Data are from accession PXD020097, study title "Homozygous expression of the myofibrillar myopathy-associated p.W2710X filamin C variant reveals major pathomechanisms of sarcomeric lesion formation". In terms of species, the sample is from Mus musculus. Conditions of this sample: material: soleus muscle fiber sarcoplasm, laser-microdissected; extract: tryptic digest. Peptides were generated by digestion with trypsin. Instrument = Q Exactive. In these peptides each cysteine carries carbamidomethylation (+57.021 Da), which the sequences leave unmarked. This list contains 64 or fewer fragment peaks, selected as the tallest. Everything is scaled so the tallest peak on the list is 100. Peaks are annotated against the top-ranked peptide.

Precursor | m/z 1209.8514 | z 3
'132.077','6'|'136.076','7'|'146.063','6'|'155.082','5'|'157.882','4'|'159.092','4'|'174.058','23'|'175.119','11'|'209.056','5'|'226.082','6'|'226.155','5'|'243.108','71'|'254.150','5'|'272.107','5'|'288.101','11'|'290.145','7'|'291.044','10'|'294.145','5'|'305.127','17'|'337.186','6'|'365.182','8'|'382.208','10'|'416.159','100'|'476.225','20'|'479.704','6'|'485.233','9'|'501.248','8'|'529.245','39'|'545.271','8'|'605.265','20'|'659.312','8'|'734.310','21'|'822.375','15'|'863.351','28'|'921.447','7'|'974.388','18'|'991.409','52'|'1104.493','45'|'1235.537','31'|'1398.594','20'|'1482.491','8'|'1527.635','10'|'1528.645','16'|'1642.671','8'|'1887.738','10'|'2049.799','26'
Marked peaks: 416.16: b3; 243.11: int(NQ); 991.41: y7; 1104.49: y8; 529.25: b4; 1235.54: y9; 863.35: y6; 2049.80: y15; 174.06: b1; 734.31: y5; 605.27: y4; 476.23: y3; 1398.59: y10; 974.39: y7-NH3; 1528.65: y11 13C; 175.12: y1; 288.10: b2; 382.21: int(PGVQ); 1527.64: y11; 485.23: int(NQIE); 545.27: int(PGVQY); 1642.67: y12; 659.31: int(PGVQYN); 501.25: a4; 290.15: y2; 136.08: imm Y; 146.06: a1; 254.15: int(PGV); 155.08: int(PG); 159.09: imm W
Peptide call: (ac)-MNQIEPGVQYNYVYDEDEYMIQEEEWDR (confidence 90%)
Mods: acetylation on the N-terminus
Molecular formula: C159H223N37O57S2
Theoretical neutral mass: 3626.5130 Da
Mass error: +5.3 ppm
Explained intensity: 84%
Cleavages seen: 17 of 27
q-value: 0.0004
From protein: Alpha-actinin-2 (Actn2, Q9JI91)
Residues: 1-28
Taxon: Mus musculus